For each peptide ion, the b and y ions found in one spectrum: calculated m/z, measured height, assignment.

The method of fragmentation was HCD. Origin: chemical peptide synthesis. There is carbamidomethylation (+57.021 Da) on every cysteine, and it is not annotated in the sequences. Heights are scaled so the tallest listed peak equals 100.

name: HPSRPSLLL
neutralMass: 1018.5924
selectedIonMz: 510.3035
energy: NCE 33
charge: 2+
ions:
  132.102: 5  # y1
  235.119: 17  # b2
  245.186: 4  # y2
  288.156: 1  # b5²⁺
  331.672: 1  # b6²⁺
  388.214: 5  # b7²⁺
  441.774: 5  # y8²⁺
  444.756: 11  # b8²⁺
  478.252: 1  # b4
  542.355: 2  # y5
  662.337: 1  # b6
  698.456: 1  # y6
  775.421: 6  # b7
  785.488: 12  # y7
  882.541: 100  # y8
  888.505: 3  # b8

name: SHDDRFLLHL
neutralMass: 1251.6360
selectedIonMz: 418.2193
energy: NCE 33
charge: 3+
ions:
  132.102: 91  # y1
  225.098: 98  # b2
  269.161: 100  # y2
  306.130: 23  # b5²⁺
  340.125: 17  # b3
  379.664: 65  # b6²⁺
  382.245: 16  # y3
  399.753: 8  # y6²⁺
  436.206: 80  # b7²⁺
  457.266: 19  # y7²⁺
  492.749: 27  # b8²⁺
  514.780: 33  # y8²⁺
  611.253: 13  # b5
  758.322: 34  # b6
  871.406: 84  # b7
  984.490: 41  # b8

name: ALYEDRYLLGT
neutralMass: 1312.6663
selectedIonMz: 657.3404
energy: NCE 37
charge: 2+
ions:
  120.066: 43  # y1
  177.087: 37  # y2
  185.128: 33  # b2
  722.420: 15  # y6
  748.362: 27  # b6
  837.446: 31  # y7
  911.426: 41  # b7
  966.489: 50  # y8
  1024.510: 57  # b8
  1129.552: 100  # y9
  1137.594: 22  # b9
  1194.615: 11  # b10

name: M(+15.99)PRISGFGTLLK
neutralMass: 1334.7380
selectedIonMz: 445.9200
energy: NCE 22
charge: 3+
ions:
  147.113: 18  # y1
  187.144: 1  # y3²⁺
  201.102: 4  # b3²⁺
  237.668: 3  # y4²⁺
  257.644: 8  # b4²⁺
  260.197: 10  # y2
  266.179: 8  # y5²⁺
  301.160: 25  # b5²⁺
  329.671: 13  # b6²⁺
  339.713: 22  # y6²⁺
  368.224: 6  # y7²⁺
  373.281: 12  # y3
  401.197: 6  # b3
  403.205: 6  # b7²⁺
  411.740: 6  # y8²⁺
  431.716: 6  # b8²⁺
  474.329: 12  # y4
  482.239: 7  # b9²⁺
  514.281: 14  # b4
  531.350: 100  # y5
  538.781: 3  # b10²⁺
  546.332: 8  # y10²⁺
  594.859: 80  # y11²⁺
  601.313: 12  # b5
  658.334: 49  # b6
  678.419: 16  # y6
  735.440: 29  # y7
  805.403: 5  # b7
  822.472: 10  # y8
  862.424: 3  # b8
  935.556: 1  # y9
  963.472: 4  # b9
  1076.556: 3  # b10

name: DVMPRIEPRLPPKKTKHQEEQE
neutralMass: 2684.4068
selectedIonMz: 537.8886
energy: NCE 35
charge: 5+
ions:
  148.060: 100  # y1
  215.103: 29  # b2
  276.119: 1  # y2
  403.225: 1  # b10³⁺
  547.792: 4  # b9²⁺
  553.324: 7  # b14³⁺
  604.334: 31  # b10²⁺
  675.391: 6  # b17³⁺
  718.077: 5  # b18³⁺
  761.091: 5  # b19³⁺
  765.435: 12  # b13²⁺
  804.106: 5  # b20³⁺
  841.424: 23  # b7

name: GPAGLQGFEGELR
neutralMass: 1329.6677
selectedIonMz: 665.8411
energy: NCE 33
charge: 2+
ions:
  155.081: 36  # b2
  175.119: 20  # y1
  226.119: 28  # b3
  283.140: 26  # b4
  288.203: 27  # y2
  396.224: 18  # b5
  468.233: 2  # y8²⁺
  474.267: 24  # y4
  524.283: 5  # b6
  553.285: 1  # y10²⁺
  603.310: 15  # y5
  637.330: 7  # y12²⁺
  750.378: 15  # y6
  807.400: 100  # y7
  857.415: 1  # b9
  935.458: 69  # y8
  1048.542: 21  # y9
  1105.564: 52  # y10
  1176.601: 30  # y11

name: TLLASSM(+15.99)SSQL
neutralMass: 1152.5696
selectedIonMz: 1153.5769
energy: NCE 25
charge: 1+
ions:
  215.139: 8  # b2
  260.160: 10  # y2
  328.223: 13  # b3
  347.193: 7  # y3
  399.260: 14  # b4
  434.225: 12  # y4
  486.292: 18  # b5
  573.324: 20  # b6
  581.260: 52  # y5
  668.292: 73  # y6
  720.360: 52  # b7
  755.324: 82  # y7
  807.392: 62  # b8
  826.361: 86  # y8
  894.424: 45  # b9
  939.445: 76  # y9
  1022.482: 100  # b10

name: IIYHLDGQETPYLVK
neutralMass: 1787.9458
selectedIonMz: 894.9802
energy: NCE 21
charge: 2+
ions:
  147.113: 22  # y1
  527.298: 48  # b4
  619.381: 49  # y5
  640.382: 42  # b5
  700.364: 75  # y12²⁺
  720.429: 21  # y6
  755.409: 34  # b6
  772.393: 22  # b13²⁺
  781.896: 100  # y13²⁺
  821.927: 20  # b14²⁺
  838.438: 17  # y14²⁺
  849.472: 18  # y7
  1149.579: 50  # y10
  1170.579: 32  # b10
  1262.663: 29  # y11

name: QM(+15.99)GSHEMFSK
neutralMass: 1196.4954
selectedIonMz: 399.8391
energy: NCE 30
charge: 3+
ions:
  147.113: 40  # y1
  234.145: 44  # y2
  279.110: 2  # b5²⁺
  343.632: 2  # b6²⁺
  381.213: 28  # y3
  389.681: 54  # y6²⁺
  409.152: 2  # b7²⁺
  433.197: 20  # y7²⁺
  461.708: 100  # y8²⁺
  512.254: 26  # y4
  535.226: 3  # y9²⁺
  641.296: 38  # y5
  778.355: 7  # y6

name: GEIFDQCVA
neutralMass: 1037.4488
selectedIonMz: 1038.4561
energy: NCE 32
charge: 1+
ions:
  187.071: 51  # b2
  189.123: 11  # y2
  300.155: 100  # b3
  349.154: 21  # y3
  447.224: 20  # b4
  477.213: 5  # y4
  562.251: 22  # b5
  690.309: 17  # b6
  739.308: 4  # y6
  850.340: 16  # b7

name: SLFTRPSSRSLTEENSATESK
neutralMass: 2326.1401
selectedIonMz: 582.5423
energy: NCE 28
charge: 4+
ions:
  147.113: 4  # y1
  201.123: 11  # b2
  234.145: 7  # y2
  311.656: 1  # y6²⁺
  464.235: 7  # y4
  535.272: 6  # y5
  560.299: 1  # b10²⁺
  598.299: 1  # b16³⁺
  622.304: 8  # y6
  660.659: 8  # y18³⁺
  698.675: 2  # b19³⁺
  709.682: 100  # y19³⁺
  731.886: 10  # b13²⁺
  747.377: 4  # y20³⁺
  796.407: 13  # b14²⁺
  853.429: 6  # b15²⁺

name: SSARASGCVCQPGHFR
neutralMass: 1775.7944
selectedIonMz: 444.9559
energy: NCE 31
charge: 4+
ions:
  175.071: 12  # b2
  175.119: 9  # y1
  230.127: 3  # y3²⁺
  237.127: 1  # b5²⁺
  307.164: 22  # y5²⁺
  322.187: 9  # y2
  334.164: 2  # y8³⁺
  389.169: 4  # b8²⁺
  402.210: 4  # b4
  438.703: 2  # b9²⁺
  451.208: 13  # y7²⁺
  459.246: 7  # y3
  473.247: 5  # b5
  500.743: 8  # y8²⁺
  511.238: 2  # y13³⁺
  516.268: 14  # y4
  534.917: 10  # y14³⁺
  560.279: 5  # b6
  563.928: 9  # y15³⁺
  609.269: 3  # y10²⁺
  613.320: 100  # y5
  617.300: 11  # b7
  741.379: 12  # y6
  777.331: 10  # b8
  876.399: 3  # b9
  901.410: 11  # y7

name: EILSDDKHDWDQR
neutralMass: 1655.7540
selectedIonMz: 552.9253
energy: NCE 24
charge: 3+
ions:
  175.119: 1  # y1
  243.134: 21  # b2
  302.646: 1  # y4²⁺
  303.178: 33  # y2
  356.218: 2  # b3
  360.159: 1  # y5²⁺
  418.204: 2  # y3
  428.688: 4  # y6²⁺
  443.250: 1  # b4
  469.733: 1  # b8²⁺
  492.736: 10  # y7²⁺
  527.246: 1  # b9²⁺
  550.249: 10  # y8²⁺
  558.277: 1  # b5
  604.284: 6  # y4
  607.763: 14  # y9²⁺
  620.286: 1  # b10²⁺
  651.279: 70  # y10²⁺
  673.304: 1  # b6
  677.799: 9  # b11²⁺
  707.821: 100  # y11²⁺
  719.311: 5  # y5
  741.828: 1  # b12²⁺
  764.363: 2  # y12²⁺
  856.370: 3  # y6
  984.465: 1  # y7